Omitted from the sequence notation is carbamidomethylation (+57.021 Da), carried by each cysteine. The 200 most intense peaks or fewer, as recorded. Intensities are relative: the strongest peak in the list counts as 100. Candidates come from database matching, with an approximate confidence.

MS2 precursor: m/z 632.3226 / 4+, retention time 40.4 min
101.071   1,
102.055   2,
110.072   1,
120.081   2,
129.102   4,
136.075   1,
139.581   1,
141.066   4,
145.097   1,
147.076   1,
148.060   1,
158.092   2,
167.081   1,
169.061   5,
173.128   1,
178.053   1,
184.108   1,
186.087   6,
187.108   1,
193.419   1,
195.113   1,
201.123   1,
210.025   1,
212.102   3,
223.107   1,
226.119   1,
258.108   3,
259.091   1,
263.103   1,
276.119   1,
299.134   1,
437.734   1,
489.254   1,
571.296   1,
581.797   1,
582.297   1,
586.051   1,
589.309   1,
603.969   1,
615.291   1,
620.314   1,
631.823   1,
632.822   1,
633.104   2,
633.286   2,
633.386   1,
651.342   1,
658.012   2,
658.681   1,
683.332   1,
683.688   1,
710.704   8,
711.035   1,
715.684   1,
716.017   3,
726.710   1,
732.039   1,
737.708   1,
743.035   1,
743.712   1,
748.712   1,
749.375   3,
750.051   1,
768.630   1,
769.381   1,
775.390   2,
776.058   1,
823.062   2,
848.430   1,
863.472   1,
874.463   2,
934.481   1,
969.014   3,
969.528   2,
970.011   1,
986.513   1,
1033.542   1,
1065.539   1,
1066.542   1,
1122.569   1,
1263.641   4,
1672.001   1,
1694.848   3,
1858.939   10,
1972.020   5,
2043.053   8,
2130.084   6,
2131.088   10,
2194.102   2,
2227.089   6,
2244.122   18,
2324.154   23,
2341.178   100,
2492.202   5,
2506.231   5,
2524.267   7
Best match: ANPNSAIFGGARPREEVVQKEQE
How sure: 0.90
Chemical formula: C107H172N34O37 | Explained intensity: 74% | Bond coverage: 9 of 22 | Precursor neutral mass: 2525.261 Da | Order taken from the database: A1-N2, G9-E21
Peaks accounted for: immonium Q at 101.071 | immonium E at 102.055 | immonium F at 120.081 | y1 at 148.060 | a2 at 158.092 | b2-17 at 169.061 | int NP-28 at 184.108 | b2 at 186.087 | int NP at 212.102 | y2-18 at 258.108 | y2-17 at 259.091 | y2 at 276.119 | int PNS at 299.134 | y15^3+ at 571.296 | y21^4+ at 586.051 | y16^3+ at 620.314 | y17^3+ at 658.012 | y19^3+ at 710.704 | y19^3+ 13C at 711.035 | y20^3+ at 748.712 | y17^2+ at 986.513 | y19^2+ at 1065.539 | y20^2+ at 1122.569 | p^2+ at 1263.641 | y15-17 at 1694.848 | y16 at 1858.939 | y17 at 1972.020 | y18 at 2043.053 | y19 at 2130.084 | y19 13C at 2131.088 | y20-17 at 2227.089 | y20 at 2244.122 | y21-17 at 2324.154 | y21 at 2341.178

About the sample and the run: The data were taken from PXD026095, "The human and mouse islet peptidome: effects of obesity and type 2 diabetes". The study covers Homo sapiens and Mus musculus. Data were acquired on peptides that had not been treated with a protease. Spectra were acquired on Q Exactive.